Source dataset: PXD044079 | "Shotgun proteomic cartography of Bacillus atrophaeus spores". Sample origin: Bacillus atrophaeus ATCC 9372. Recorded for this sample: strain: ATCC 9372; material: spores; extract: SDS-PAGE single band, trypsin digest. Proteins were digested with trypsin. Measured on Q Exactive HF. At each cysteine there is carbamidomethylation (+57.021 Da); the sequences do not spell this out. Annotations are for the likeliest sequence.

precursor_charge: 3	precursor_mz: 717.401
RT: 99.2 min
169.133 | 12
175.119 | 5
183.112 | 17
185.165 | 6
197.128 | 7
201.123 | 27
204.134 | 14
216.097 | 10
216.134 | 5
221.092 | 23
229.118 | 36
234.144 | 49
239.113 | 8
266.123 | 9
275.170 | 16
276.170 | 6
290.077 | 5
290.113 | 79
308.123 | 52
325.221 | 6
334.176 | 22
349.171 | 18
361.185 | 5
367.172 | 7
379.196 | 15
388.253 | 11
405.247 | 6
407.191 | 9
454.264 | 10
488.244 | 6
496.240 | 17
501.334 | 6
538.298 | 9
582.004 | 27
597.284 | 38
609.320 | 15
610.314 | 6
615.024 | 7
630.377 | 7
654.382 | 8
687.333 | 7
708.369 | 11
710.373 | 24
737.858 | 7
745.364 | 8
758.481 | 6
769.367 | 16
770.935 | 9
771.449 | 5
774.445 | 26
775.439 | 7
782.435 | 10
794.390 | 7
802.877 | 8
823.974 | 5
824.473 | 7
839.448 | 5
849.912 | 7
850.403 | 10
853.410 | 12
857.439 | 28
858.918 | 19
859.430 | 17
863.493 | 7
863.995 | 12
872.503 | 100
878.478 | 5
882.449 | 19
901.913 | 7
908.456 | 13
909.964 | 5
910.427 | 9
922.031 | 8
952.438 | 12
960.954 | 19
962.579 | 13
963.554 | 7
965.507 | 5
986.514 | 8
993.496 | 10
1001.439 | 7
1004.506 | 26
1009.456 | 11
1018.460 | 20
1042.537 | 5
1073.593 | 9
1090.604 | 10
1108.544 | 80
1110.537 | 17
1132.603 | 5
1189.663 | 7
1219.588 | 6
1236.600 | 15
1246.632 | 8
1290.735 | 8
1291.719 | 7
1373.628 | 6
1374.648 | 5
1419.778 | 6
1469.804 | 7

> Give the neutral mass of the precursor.
The m/z less the proton mass (1.00728), all multiplied by 3, is 2149.181 Da.

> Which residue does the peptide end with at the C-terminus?
Lysine (K).

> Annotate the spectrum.
y2 +GK at 204.134 | y3 +A at 275.170 | y4 +L at 388.253 | y5 +I at 501.334 | y6 +E at 630.377 | y7 +K at 758.481 | y9 +GF at 962.579 | y10 +Q at 1090.604 | y12 +TV at 1290.735 | y13 +E at 1419.778 | y14^2+ +K at 774.445 | y15^2+ +V at 823.974 | y16^2+ +P at 872.503 | y17^2+ +V at 922.031 | y17^3+ at 615.024 | b3 +GSY at 308.123 | b4 +V at 407.191 | y10-NH3 at 1073.593 | y16-H2O^2+ at 863.493 | y16-NH3^2+ at 863.995 | b3-H2O at 290.113 | b10-H2O at 1042.537 | b18-NH3^2+ at 965.507 | a4 at 379.196 | internal PVK at 325.221 | internal PVKE at 454.264 | internal PVKETV at 654.382 | y15^2+ M+1 at 824.473

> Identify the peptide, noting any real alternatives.
GSYVPVKETVQGFKEILAGK
Chance of being right: 0.99
Looks chimeric with: IDTNTDNENKFFLTFDSK, charge 3, m/z 717.01; its peaks: b2 at 229.118 | y2 at 234.144 | y3 at 349.171 | y4 at 496.240 | y5 at 597.284 | y6 at 710.373 | y7 at 857.439 | y8 at 1004.506 | y9 at 1132.603